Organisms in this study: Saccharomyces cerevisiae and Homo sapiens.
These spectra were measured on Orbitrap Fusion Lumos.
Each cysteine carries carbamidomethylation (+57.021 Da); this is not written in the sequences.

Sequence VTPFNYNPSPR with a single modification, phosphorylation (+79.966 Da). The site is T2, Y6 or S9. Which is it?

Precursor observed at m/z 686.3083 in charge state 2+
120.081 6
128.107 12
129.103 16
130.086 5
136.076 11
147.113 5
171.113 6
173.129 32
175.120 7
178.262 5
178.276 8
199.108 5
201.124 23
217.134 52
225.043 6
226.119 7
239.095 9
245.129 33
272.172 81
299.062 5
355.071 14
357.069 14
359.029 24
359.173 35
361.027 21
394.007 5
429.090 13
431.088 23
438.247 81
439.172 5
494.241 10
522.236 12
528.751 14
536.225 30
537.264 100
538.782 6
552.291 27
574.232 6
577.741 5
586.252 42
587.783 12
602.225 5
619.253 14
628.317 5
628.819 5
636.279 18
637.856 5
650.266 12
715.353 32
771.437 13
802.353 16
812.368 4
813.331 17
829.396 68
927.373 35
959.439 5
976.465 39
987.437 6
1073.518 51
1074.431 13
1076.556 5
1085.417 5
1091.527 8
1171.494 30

With the modification on S9 there is a fit to y3+ at 439.172, y4+ at 536.225 and y5+ at 650.266; with it on Y6 there is not. The ion evidence from y9++ at 586.252, y7+ at 927.373 and y9+ at 1171.494 matches a modified S9 and not a modification on T2. The modification sits at S9, so the peptide is VTPFNYNPS[Phospho]PR.

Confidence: firm, 99%
Identified fragments:
175.12 → y1+
272.17 → y2+
439.17 → y3+
536.23 → y4+
650.27 → y5+
813.33 → y6+
927.37 → y7+
1171.49 → y9+
586.25 → y9++
201.12 → b2+
438.25 → y4-H3PO4+
552.29 → y5-H3PO4+
715.35 → y6-H3PO4+
829.40 → y7-H3PO4+
976.47 → y8-H3PO4+
1073.52 → y9-H3PO4+
537.26 → y9-H3PO4++
577.74 → y9-NH3++
587.78 → y10-H3PO4++
173.13 → a2+
171.11 → internal TP-CO
199.11 → internal TP
217.13 → internal PF-CO
245.13 → internal PF
359.17 → internal PFN
522.24 → internal PFNY
636.28 → internal PFNYN
120.08 → F immonium
136.08 → Y immonium